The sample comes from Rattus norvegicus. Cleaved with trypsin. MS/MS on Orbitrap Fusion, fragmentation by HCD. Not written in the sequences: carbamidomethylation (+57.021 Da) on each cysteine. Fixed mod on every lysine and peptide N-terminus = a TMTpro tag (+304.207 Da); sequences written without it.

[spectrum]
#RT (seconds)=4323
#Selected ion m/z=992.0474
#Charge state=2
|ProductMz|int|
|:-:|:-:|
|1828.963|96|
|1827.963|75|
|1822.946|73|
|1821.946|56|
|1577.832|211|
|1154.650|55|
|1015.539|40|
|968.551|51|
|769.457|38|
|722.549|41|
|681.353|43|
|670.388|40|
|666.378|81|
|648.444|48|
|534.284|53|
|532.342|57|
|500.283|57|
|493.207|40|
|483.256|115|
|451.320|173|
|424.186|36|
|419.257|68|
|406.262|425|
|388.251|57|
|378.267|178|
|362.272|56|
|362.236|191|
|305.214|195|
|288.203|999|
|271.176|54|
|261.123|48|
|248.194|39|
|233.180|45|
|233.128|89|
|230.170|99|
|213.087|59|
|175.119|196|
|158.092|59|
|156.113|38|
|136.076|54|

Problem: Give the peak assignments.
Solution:
175.119	y1+
288.203	y2+
500.283	y4+
670.388	y6+
769.457	y7+
968.551	y9+
1154.650	y11+
1577.832	y14+
406.262	b1+
666.378	b3+
1015.539	b6+
158.092	y1-NH3+
271.176	y2-NH3+
483.256	y4-NH3+
378.267	a1+
213.087	internal PD
233.128	internal PY-CO
261.123	internal PY
424.186	internal PYY
136.076	immonium Y
305.214	cleaved tag

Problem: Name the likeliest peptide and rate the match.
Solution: TPYYSVAQVGIPDLR (confidence 99%)

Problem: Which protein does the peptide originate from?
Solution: Vacuolar fusion protein MON1 homolog (Mon1a, B1WC06), residues 432 to 446.

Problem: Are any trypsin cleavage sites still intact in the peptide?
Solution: No missed sites.

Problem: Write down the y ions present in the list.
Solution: y1, y2, y4, y6, y7, y9, y11 and y14.